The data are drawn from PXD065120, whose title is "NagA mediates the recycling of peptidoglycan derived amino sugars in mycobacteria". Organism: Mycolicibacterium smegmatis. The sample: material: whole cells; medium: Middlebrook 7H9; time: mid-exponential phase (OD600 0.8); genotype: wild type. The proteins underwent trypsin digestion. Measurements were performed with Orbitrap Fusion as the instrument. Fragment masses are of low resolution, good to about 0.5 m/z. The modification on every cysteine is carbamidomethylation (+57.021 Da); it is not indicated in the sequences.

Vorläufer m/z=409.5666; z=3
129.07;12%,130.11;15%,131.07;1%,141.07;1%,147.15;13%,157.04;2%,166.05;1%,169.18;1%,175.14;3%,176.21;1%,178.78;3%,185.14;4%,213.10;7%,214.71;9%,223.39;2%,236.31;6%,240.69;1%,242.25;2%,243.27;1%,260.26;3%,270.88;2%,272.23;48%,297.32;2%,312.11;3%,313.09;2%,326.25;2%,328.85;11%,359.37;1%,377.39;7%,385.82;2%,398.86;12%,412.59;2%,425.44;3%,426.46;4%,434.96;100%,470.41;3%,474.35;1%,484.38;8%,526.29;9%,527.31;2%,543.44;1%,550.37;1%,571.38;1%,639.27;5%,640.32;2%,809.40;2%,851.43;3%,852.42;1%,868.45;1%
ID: RRDDLPDVLK
Match confidence: 0.99
PTMs: none
Formula: C52H91N17O17
Calculated mass: 1225.6779 Da
Bonds covered: 7 of 9
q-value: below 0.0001
Protein match: CoA binding domain protein (MSMEI_0231, I7FVU5)
Neutral mass: 1225.678 Da
Fragment ions:
129.07;12% = a1 or y1-H2O,130.11;15% = y1-NH3,131.07;1% = ?,141.07;1% = ?,147.15;13% = y1,157.04;2% = ?,166.05;1% = ?,169.18;1% = ?,175.14;3% = ?,176.21;1% = ?,178.78;3% = ?,185.14;4% = ?,213.10;7% = ?,214.71;9% = b3++,223.39;2% = ?,236.31;6% = ?,240.69;1% = ?,242.25;2% = ?,243.27;1% = ?,260.26;3% = y2,270.88;2% = ?,272.23;48% = b4++,297.32;2% = ?,312.11;3% = ?,313.09;2% = ?,326.25;2% = ?,328.85;11% = b5++,359.37;1% = ?,377.39;7% = b6++,385.82;2% = ?,398.86;12% = ?,412.59;2% = ?,425.44;3% = ?,426.46;4% = ?,434.96;100% = b7++,470.41;3% = ?,474.35;1% = ?,484.38;8% = b8++,526.29;9% = b4-NH3,527.31;2% = b4-NH3 isotope,543.44;1% = ?,550.37;1% = ?,571.38;1% = ?,639.27;5% = b5-NH3,640.32;2% = b5-NH3 isotope,809.40;2% = ?,851.43;3% = b7-NH3,852.42;1% = b7-NH3 isotope,868.45;1% = ?